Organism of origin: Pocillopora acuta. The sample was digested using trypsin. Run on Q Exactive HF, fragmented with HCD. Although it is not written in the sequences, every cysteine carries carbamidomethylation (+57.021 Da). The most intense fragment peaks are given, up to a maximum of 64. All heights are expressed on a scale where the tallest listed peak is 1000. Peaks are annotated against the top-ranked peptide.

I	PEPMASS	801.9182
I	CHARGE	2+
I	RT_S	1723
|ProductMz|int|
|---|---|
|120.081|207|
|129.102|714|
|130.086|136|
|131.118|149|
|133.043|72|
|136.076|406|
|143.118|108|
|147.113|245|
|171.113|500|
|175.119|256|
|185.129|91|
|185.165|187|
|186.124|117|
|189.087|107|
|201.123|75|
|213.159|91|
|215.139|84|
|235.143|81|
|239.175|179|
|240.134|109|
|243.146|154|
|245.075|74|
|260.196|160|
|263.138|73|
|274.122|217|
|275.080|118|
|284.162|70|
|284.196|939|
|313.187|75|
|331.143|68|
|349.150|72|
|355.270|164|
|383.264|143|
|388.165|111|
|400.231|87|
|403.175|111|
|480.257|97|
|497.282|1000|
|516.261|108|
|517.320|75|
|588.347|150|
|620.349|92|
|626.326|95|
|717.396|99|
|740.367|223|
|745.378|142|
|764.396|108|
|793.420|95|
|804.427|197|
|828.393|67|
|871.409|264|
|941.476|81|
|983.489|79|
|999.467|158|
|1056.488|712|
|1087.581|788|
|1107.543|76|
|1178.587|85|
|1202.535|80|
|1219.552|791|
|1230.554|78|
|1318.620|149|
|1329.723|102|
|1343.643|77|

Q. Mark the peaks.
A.
  129.10 y1-H2O
  130.09 y1-NH3
  133.04 imm(C(cam))
  147.11 y1
  260.20 y2
  274.12 b2
  331.14 b3
  355.27 y3-H2O
  388.17 b4
  516.26 b5
  620.35 y5
  745.38 y14++
  983.49 b10
  1087.58 y10
  1230.55 b12
  1329.72 y13
  1343.64 b13

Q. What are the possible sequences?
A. LCGGKPGEAICSIIK [98%]
Further peaks fit a co-eluting peptide: VALVYGQMNEPPGAR (2+, m/z 801.41): b2 171.11, y1 175.12, b3 284.20, b4 383.26, y4 400.23, y5 497.28, y6 626.33, y7 740.37, y8 871.41, y9 999.47, y10 1056.49, y11 1219.55, y12 1318.62